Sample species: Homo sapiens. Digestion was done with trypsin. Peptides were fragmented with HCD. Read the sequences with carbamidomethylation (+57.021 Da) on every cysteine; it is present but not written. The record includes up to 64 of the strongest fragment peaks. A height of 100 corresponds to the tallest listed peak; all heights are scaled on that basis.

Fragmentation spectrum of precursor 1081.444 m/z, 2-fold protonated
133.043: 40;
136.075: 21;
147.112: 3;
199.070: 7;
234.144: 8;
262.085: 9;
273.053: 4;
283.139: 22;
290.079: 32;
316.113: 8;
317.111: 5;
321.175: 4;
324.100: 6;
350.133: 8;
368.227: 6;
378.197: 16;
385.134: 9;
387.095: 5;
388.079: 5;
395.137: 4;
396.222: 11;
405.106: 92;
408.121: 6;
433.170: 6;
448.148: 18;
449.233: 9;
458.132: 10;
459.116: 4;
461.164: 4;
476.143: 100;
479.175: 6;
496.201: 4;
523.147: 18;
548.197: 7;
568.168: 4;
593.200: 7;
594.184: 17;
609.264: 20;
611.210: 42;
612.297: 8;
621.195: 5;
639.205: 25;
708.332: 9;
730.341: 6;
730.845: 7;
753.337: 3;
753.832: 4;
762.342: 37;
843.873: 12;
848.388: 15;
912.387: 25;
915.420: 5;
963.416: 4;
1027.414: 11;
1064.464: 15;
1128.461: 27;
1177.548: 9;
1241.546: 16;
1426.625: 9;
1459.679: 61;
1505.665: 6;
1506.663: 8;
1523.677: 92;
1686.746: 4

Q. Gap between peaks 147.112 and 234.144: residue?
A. The gap is 87.032, which matches serine (S), residue mass 87.032.

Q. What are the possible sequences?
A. CEDAYPGQITDGM[Oxidation]VCAGSSK
Estimated confidence: confident, 99%

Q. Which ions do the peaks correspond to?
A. 147.112 = y1, 234.144 = y2, 321.175 = y3, 378.197 = y4, 449.233 = y5, 609.264 = y6, 708.332 = y7, 912.387 = y9, 1027.414 = y10, 1128.461 = y11, 1241.546 = y12, 1426.625 = y14, 1523.677 = y15, 762.342 = y15++, 1686.746 = y16, 843.873 = y16++, 290.079 = b2, 405.106 = b3, 476.143 = b4, 639.205 = b5, 848.388 = y9-CH4SO, 963.416 = y10-CH4SO, 1064.464 = y11-CH4SO, 1177.548 = y12-CH4SO, 1459.679 = y15-CH4SO, 1505.665 = y15-H2O, 730.341 = y15-CH4SO++, 753.337 = y15-H2O++, 753.832 = y15-NH3++, 387.095 = b3-H2O, 458.132 = b4-H2O, 621.195 = b5-H2O, 133.043 = a1, 262.085 = a2, 448.148 = a4, 611.210 = a5, 283.139 = internal PGQ, 316.113 = internal EDA, 350.133 = internal DAY, 396.222 = internal PGQI, 479.175 = internal EDAY, 612.297 = internal PGQITD, 136.075 = imm Y, 730.845 = y15-CH4SO++ isotope, 1506.663 = y15-H2O isotope